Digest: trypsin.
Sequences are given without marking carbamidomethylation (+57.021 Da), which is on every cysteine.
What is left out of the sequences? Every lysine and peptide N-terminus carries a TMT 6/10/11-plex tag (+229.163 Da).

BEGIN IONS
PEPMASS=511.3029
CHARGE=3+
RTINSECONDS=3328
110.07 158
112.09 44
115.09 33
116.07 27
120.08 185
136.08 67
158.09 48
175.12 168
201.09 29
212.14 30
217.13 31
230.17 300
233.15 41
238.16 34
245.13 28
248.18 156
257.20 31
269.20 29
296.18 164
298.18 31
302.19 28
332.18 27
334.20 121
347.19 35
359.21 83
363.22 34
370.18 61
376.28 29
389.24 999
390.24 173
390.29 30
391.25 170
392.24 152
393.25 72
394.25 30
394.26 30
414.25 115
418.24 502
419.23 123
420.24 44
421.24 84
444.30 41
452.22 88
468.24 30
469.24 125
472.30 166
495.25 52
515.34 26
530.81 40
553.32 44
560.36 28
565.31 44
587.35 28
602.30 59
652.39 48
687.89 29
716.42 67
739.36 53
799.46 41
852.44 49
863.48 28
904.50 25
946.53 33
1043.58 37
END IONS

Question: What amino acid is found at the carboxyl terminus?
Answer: The residue is arginine (R).

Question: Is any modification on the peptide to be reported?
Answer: No reportable modification.

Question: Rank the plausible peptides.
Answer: EIPFFVRPAAR
Conf.: 0.99

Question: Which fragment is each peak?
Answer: {"112.09": "immonium R-NH3", "120.08": "immonium F", "158.09": "y1-NH3", "175.12": "y1", "230.17": "tag ion", "359.21": "b1", "414.25": "y4", "444.30": "a2", "472.30": "b2", "530.81": "y9++", "553.32": "y5-NH3", "587.35": "y10++", "652.39": "y6-NH3", "716.42": "b4", "799.46": "y7-NH3", "863.48": "b5", "946.53": "y8-NH3", "1043.58": "y9-NH3"}
Likely also present: AADDHLHFTLELGGYR [z=4] - y4 452.22, y5 565.31, b4 602.30, b5 739.36, b6 852.44